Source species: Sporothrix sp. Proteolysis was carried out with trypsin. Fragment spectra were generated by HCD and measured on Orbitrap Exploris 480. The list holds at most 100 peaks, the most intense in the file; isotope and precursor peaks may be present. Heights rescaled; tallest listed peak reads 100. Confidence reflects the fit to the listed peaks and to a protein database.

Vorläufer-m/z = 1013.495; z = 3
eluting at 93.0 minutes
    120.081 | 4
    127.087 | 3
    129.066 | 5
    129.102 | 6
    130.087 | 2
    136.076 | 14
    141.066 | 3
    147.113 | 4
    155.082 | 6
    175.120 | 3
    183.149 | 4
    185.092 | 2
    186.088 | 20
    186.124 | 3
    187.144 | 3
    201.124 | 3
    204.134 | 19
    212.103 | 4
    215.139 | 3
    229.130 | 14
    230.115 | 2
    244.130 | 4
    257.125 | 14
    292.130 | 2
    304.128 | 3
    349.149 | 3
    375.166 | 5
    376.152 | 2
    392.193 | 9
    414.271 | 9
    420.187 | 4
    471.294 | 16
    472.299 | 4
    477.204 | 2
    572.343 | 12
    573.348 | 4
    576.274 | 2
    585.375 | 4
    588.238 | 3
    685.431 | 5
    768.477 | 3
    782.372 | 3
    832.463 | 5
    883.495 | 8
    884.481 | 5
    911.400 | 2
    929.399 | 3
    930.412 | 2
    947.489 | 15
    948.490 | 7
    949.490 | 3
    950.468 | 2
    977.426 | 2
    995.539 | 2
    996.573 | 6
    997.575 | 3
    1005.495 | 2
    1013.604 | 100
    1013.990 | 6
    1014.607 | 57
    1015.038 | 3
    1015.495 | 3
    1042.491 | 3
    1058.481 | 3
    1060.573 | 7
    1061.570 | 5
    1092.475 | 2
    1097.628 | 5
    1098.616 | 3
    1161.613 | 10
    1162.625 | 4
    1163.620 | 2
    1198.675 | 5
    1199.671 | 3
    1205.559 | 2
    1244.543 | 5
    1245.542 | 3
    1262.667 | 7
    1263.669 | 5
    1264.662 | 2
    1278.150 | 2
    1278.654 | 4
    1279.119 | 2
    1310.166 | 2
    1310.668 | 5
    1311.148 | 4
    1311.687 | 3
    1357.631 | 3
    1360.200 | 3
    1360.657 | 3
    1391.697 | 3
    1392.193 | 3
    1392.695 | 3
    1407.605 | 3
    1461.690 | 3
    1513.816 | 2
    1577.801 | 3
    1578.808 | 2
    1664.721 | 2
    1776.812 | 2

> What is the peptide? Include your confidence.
{"GAGAYGEFELTHN[Deamidated]ISDITTIDM[Oxidation]LTGPIGK": "90%"}

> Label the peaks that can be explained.
147.113 y1
204.134 y2
414.271 y4
471.294 y5
572.343 y6
685.431 y7
832.463 y8
947.489 y9
1060.573 y10
1161.613 y11
1262.667 y12
1577.801 y15
1310.166 y24^2+
1391.697 y25^2+
129.066 b2
186.088 b3
257.125 b4
420.187 b5
477.204 b6
1776.812 b17
129.102 y1-H2O
130.087 y1-NH3
186.124 y2-H2O
883.495 y9-CH4SO
996.573 y10-CH4SO
1097.628 y11-CH4SO
1198.675 y12-CH4SO
1513.816 y15-CH4SO
1278.150 y24-CH4SO^2+
588.238 b7-H2O
977.426 b10-H2O
229.130 a4
392.193 a5
127.087 GP-CO internal
155.082 GP internal
187.144 LT-CO internal
201.124 IS internal
215.139 LT internal
292.130 GAY internal
349.149 GAYG internal
376.152 IDM[Oxidation] internal
120.081 imm(F)
136.076 imm(Y)
472.299 y5 isotope
573.348 y6 isotope
948.490 y9 isotope
949.490 y9 2nd isotope
997.575 y10-CH4SO isotope
1061.570 y10 isotope
1162.625 y11 isotope
1163.620 y11 2nd isotope
1199.671 y12-CH4SO isotope
1263.669 y12 isotope
1264.662 y12 2nd isotope
1278.654 y24-CH4SO^2+ isotope
1310.668 y24^2+ isotope
1392.193 y25^2+ isotope
1392.695 y25^2+ 2nd isotope
1578.808 y15 isotope

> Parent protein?
Catalase (CAT1_1, A0ABP0BKH6, Sporothrix eucalyptigena), residues 82 to 110.

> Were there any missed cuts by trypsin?
No, none.

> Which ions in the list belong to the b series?
b2, b3, b4, b5, b6 and b17.